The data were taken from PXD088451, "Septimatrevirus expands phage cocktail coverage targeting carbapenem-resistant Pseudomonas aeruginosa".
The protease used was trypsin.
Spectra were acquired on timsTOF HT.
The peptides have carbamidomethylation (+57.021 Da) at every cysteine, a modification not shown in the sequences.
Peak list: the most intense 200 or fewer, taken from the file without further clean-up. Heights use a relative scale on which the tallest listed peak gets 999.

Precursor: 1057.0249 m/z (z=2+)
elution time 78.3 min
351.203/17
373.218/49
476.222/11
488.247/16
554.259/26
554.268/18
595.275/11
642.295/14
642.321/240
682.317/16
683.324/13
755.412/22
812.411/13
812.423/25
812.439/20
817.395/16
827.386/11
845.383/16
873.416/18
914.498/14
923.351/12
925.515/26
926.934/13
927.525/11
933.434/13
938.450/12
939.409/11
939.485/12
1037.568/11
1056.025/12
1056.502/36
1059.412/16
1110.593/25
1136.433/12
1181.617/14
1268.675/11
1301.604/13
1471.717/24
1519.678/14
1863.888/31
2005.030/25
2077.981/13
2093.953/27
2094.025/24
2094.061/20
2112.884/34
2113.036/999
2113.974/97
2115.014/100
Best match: SYGVFQYSAGQLGLPGDPTR (99%)
Modified residues: none
Calculated monoisotopic mass: 2112.0276 Da
Precursor mass error: +3.6 ppm
Share of listed intensity explained: 68%
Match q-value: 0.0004
Protein match: Virion protein (A0A6M4B745)
Position in protein: 23-42
Neutral mass: 2112.035 Da
Stretches of unproven order: S1-F5, G10-Q11, P15-G16, P18-R20
Ion assignments: [(2113.04, "prec+"), (642.32, "y6+"), (373.22, "y3+"), (925.52, "y9+"), (554.26, "b5+"), (812.42, "y8+"), (1110.59, "y11+"), (1471.72, "b14+"), (755.41, "y7+"), (845.38, "b7+"), (682.32, "b6+"), (488.25, "y4+"), (1181.62, "y12+"), (683.32, "b6+ isotope"), (1301.60, "b12+"), (1268.68, "y13+")]